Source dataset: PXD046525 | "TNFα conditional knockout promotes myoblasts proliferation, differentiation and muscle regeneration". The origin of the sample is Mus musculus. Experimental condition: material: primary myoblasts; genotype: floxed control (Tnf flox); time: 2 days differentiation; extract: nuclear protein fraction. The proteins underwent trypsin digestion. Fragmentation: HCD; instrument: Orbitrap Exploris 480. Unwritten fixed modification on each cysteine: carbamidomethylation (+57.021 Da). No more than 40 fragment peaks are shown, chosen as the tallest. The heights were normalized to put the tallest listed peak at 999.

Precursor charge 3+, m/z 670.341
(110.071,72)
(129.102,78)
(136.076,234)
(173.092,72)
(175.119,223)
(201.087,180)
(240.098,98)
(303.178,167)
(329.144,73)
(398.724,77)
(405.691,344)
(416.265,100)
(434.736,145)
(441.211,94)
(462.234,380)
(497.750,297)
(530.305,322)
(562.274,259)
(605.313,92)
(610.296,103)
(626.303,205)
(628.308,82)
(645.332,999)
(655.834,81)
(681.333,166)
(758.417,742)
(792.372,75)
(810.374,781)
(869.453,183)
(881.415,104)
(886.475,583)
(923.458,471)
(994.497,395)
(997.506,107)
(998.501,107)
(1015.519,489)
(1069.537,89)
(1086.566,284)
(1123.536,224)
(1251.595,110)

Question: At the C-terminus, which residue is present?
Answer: Arginine (R)

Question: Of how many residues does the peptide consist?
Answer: Number of residues: 18.

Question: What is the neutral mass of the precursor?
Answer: 2008.001 Da, i.e. (m/z − 1.00728) × 3.

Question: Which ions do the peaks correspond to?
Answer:
| m/z | ion |
|---|---|
| 645.332 | y5 |
| 810.374 | b8 |
| 758.417 | y6 |
| 886.475 | y7 |
| 1015.519 | y8 |
| 923.458 | b9 |
| 994.497 | b10 |
| 462.234 | b9++ |
| 405.691 | b8++ |
| 530.305 | y4 |
| 497.750 | b10++ |
| 1086.566 | y9 |
| 562.274 | b11++ |
| 1123.536 | b11 |
| 175.119 | y1 |
| 626.303 | b12++ |
| 869.453 | y7-NH3 |
| 201.087 | int AE |
| 303.178 | y2 |
| 681.333 | b7 |
| 434.736 | y7-H2O++ |
| 1251.595 | b12 |
| 998.501 | y8-NH3 |
| 997.506 | y8-H2O |
| 610.296 | b6 |
| 416.265 | y3 |
| 1069.537 | y9-NH3 |
| 628.308 | y5-NH3 |
| 655.834 | y11-H2O++ |
| 792.372 | b8-H2O |
| 329.144 | int AEQ |
| 173.092 | int AE-CO |
| 110.071 | immonium H |

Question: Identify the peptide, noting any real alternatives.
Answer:
#1 KHADSAAELAEQIDNLQR	99%

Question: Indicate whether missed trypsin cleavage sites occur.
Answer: Missed cleavages: 1; C-terminal to K1.

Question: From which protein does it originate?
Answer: Myosin-3 (Myh3, P13541), residues 1196 to 1213.